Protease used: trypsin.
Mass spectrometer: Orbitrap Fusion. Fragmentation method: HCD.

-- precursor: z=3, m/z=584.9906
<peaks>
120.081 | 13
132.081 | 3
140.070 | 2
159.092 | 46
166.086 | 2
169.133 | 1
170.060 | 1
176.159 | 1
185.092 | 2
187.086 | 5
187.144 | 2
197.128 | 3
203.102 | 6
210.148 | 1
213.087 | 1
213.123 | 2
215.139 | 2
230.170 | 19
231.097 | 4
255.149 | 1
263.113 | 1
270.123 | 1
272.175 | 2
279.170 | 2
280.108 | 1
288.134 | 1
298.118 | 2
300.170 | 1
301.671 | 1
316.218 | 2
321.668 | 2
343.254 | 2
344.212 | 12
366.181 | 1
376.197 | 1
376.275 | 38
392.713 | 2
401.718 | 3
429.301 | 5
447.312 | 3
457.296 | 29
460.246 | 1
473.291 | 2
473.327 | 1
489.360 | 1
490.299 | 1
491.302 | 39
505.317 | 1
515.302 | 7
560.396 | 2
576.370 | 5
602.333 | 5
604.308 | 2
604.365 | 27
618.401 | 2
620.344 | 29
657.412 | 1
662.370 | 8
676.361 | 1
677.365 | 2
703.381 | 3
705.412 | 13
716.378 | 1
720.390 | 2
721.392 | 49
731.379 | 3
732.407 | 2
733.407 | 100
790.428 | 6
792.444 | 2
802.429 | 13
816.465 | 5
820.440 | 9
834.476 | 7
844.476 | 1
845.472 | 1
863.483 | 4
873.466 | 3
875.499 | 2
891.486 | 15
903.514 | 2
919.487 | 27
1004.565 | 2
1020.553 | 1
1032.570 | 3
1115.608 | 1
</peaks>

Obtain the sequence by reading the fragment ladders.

The neutral mass calculated from the precursor m/z 584.9906 and charge 3+ is 1751.950 Da.

y series, read from the C-terminus, beginning at water plus a proton (19.018):
y1 376.275: +357.257 = K(+229.16)
y2 491.302: +115.027 = D
y3 620.344: +129.042 = E
y4 721.392: +101.048 = T
y5 834.476: +113.084 = L/I
y6 1020.553: +186.077 = W
Step from the final y ion to the whole peptide (MH+): 732.40 = a stretch of undetermined residues

We read the b series from the N-terminus, starting from a proton (1.007):
b1 344.212: +343.205 = N with the terminal +229.16
b2 457.296: +113.084 = L/I
b3 604.365: +147.069 = F
b4 733.407: +129.042 = E
b5 919.487: +186.080 = W
b6 1032.570: +113.083 = L/I

The peptide assignment is [TMT6plex]-NLFEWLTEDK[TMT6plex], for which the calculated mass is 1751.950 Da. The steps do not tell L from I, so the letters chosen there are not shown by the ladders.

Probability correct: 99%
Peak labels: 120.081: F immonium; 159.092: W immonium; 187.144: internal-LT-28; 197.128: internal-LT-18; 203.102: internal-TE-28; 213.087: internal-TE-18; 215.139: internal-LT; 230.170: tag ion; 231.097: internal-TE; 272.175: internal-WL-28; 300.170: internal-WL; 301.671: y3-18^2; 316.218: a1; 344.212: b1; 376.275: y1; 429.301: a2; 457.296: b2; 473.291: y2-18; 491.302: y2; 576.370: a3; 602.333: y3-18; 604.365: b3; 620.344: y3; 703.381: y4-18; 705.412: a4; 716.378: b4-17; 721.392: y4; 733.407: b4; 816.465: y5-18; 834.476: y5; 891.486: a5; 919.487: b5; 1020.553: y6; 1032.570: b6; 1115.608: b7-18